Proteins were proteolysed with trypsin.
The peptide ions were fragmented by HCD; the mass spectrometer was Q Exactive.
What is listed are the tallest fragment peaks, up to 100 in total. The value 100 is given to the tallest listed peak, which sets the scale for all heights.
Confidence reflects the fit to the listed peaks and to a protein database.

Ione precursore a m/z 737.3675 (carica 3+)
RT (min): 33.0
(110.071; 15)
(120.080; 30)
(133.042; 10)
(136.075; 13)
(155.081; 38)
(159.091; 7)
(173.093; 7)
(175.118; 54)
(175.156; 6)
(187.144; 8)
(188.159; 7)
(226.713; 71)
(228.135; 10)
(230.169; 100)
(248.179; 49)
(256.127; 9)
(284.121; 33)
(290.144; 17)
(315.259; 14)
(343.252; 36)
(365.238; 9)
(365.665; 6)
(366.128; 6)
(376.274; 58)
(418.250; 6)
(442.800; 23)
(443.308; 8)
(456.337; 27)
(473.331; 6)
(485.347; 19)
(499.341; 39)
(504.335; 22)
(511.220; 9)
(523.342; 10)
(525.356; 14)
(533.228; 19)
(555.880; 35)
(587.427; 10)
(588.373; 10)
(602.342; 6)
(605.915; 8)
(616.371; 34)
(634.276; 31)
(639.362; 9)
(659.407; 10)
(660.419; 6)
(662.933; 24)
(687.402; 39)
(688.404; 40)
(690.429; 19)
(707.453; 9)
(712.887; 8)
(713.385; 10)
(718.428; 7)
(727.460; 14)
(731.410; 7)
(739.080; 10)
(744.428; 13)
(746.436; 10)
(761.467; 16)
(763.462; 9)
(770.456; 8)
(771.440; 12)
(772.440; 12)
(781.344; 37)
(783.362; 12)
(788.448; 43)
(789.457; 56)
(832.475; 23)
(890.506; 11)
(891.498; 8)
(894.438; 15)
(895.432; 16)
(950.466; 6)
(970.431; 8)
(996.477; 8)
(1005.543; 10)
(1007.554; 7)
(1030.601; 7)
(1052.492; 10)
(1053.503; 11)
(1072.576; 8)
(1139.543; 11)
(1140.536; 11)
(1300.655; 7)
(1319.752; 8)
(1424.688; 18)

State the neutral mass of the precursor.
2209.081 Da, i.e. (m/z − 1.00728) × 3.

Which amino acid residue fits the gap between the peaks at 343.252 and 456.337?
With a residue mass of 113.084, leucine or isoleucine (L/I) matches the gap of 113.085.

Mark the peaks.
175.118: y1, 290.144: y2, 533.228: y5, 634.276: y6, 781.344: y7, 1052.492: y10, 343.252: b1, 456.337: b2, 616.371: b3, 687.402: b4, 788.448: b5, 315.259: a1, 588.373: a3, 659.407: a4, 256.127: internal-TPG, 284.121: internal-PGE, 120.080: imm F, 133.042: imm C(cam), 230.169: intact tag, 660.419: a4 13C, 1053.503: y10 13C

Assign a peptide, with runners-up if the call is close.
[TMT6plex]-ILC[Carbamidomethyl]ATPGESGTLFTGGEDR
Probability: 99%

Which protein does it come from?
Uncharacterized protein At1g65030 (At1g65030, Q8H177), residues 216 to 234.

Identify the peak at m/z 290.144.
At m/z 290.144: y2, corresponding to the last 2 residues (DR), charge 1+.